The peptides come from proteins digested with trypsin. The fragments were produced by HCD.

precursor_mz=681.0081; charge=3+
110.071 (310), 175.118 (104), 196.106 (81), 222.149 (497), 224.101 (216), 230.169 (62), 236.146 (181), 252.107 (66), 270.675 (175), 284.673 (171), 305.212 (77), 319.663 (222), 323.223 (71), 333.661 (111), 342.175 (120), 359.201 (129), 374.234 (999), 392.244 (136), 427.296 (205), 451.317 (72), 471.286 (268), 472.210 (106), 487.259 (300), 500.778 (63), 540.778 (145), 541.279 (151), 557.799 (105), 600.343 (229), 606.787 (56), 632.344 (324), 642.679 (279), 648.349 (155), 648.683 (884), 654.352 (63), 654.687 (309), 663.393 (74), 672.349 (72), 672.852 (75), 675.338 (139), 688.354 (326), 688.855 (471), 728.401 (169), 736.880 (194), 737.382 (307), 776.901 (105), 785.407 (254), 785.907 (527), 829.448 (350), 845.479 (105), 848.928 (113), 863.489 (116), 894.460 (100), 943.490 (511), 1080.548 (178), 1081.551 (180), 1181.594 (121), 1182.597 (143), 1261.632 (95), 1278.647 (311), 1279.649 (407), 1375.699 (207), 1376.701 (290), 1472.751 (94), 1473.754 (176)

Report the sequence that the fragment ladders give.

In neutral form, the 3+ precursor at m/z 681.0081 has a mass of 2040.002 Da.

Here is the y series, read from the C-terminus and starting from water plus a proton (19.018):
y1 175.118: +156.100 = R
y3 359.201: +184.083 = possibly P + S (order not shown)
y(n) 487.259: +128.058 = possibly Q, or A + G (order not shown)
y(n) 600.343: +113.084 = L/I
y(n) 728.401: +128.058 = Q
y(n) 829.448: +101.047 = T
y(n) 943.490: +114.042 = N
y(n) 1080.548: +137.058 = H
y(n) 1181.594: +101.046 = T
y(n) 1278.647: +97.053 = P
y(n) 1375.699: +97.052 = P
y(n) 1472.751: +97.052 = P
The gap from the last y ion to the whole peptide (MH+) is 568.26, which corresponds to a gap (residues unknown)

So far the sequence reads [gap 568.26]PPPTHNTQL[gap 128.058][gap 184.083]R, with masses in place of the unread parts. Leu and Ile weigh the same, so both are written L.

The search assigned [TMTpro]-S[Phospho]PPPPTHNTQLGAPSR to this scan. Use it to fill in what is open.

[TMTpro]-S[Phospho]P accounts for the 568.26 gap (calc. 568.258).
GA accounts for the 128.058 gap (calc. 128.059).
PS accounts for the 184.083 gap (calc. 184.085).
Whole peptide: calculated 2040.011 Da, measured 2040.002.

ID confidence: very strong
Fragment annotation:
110.071: immonium H
175.118: y_1
252.107: int(HN)
305.212: intact tag
342.175: y_3-NH3
359.201: y_3
471.286: b_2-H3PO4
472.210: b_1
487.259: y_5
500.778: b_7-H3PO4++
540.778: y_10++
541.279: y_10++ isotope
557.799: b_8-H3PO4++
600.343: y_6
606.787: b_8++
648.349: parent-H3PO4+++
672.349: b_10-H3PO4++
672.852: b_10-H3PO4++ isotope
675.338: parent-NH3+++
688.354: y_13++
688.855: y_13++ isotope
728.401: y_7
736.880: y_14++
737.382: y_14++ isotope
785.407: y_15++
829.448: y_8
863.489: b_6-H3PO4
943.490: y_9
1080.548: y_10
1081.551: y_10 isotope
1181.594: y_11
1182.597: y_11 isotope
1261.632: y_12-NH3
1278.647: y_12
1279.649: y_12 isotope
1375.699: y_13
1376.701: y_13 isotope
1472.751: y_14